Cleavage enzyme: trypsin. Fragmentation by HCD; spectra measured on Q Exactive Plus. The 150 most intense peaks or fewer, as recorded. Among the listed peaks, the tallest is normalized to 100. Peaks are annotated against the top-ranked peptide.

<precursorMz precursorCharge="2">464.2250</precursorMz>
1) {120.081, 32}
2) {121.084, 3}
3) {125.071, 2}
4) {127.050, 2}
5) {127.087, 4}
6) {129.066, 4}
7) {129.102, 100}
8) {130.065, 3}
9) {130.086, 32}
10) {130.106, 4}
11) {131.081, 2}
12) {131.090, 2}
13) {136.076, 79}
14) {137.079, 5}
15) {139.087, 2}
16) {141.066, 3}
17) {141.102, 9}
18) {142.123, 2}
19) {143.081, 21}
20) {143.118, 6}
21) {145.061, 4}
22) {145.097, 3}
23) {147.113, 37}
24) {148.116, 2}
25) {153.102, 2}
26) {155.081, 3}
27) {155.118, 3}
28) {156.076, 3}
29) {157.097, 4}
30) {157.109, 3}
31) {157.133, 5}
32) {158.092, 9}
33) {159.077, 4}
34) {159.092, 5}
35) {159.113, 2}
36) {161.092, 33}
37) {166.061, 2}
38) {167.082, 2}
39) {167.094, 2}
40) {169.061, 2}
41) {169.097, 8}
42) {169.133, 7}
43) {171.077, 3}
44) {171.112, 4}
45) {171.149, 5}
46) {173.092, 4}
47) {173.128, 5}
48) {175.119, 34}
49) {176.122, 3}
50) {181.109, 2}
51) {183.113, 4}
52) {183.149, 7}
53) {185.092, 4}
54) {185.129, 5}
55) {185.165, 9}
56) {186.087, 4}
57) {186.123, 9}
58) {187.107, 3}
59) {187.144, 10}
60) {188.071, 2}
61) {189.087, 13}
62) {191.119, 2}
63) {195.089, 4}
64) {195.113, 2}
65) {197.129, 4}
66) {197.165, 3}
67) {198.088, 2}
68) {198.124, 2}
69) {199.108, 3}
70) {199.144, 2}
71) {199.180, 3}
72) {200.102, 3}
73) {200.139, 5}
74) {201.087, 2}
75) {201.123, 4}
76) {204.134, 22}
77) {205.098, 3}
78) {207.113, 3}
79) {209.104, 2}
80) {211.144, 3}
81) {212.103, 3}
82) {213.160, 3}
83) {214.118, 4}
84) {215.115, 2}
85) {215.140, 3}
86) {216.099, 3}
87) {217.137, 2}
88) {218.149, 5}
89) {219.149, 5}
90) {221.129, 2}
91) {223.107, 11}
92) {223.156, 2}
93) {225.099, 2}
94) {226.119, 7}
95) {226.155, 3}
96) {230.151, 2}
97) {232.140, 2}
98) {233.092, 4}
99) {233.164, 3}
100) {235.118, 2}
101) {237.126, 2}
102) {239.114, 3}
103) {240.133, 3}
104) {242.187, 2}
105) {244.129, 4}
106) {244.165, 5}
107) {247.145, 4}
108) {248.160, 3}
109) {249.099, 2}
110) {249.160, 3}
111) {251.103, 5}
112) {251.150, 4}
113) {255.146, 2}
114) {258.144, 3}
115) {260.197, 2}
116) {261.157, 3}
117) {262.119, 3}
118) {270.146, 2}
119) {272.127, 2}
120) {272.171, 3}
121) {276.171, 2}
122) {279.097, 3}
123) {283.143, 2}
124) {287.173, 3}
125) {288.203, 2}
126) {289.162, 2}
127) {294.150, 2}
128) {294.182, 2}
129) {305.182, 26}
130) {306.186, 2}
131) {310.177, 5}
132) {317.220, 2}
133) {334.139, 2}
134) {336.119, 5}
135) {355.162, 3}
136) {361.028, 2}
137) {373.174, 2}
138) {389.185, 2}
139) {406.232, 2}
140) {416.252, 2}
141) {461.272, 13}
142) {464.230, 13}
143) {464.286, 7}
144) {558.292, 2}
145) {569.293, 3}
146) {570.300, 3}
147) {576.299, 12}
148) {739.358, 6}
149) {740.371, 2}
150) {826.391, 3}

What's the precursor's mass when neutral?
From (m/z − 1.00728) × 2 we get 926.435 Da.

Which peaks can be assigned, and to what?
y1 +K	147.113
y2 +G	204.134
y3 +T	305.182
y5 +GV	461.272
y6 +D	576.299
y7 +Y	739.358
y8 +S	826.391
b2 +TS	189.087
y1-H2O	129.102
y1-NH3	130.086
y2-H2O	186.123
y2-NH3	187.107
y3-H2O	287.173
y6-H2O	558.292
b2-H2O	171.077
b3-H2O	334.139
a2	161.092
int GVT-H2O	240.133
int GVT	258.144
int YDG	336.119
int DGVT	373.174
imm(Y)	136.076
y1-H2O iso1	130.106
y1-NH3 iso1	131.090
imm(Y) iso1	137.079
y1 iso1	148.116
y3 iso1	306.186

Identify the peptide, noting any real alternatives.
TSYDGVTGK (prob. 0.99)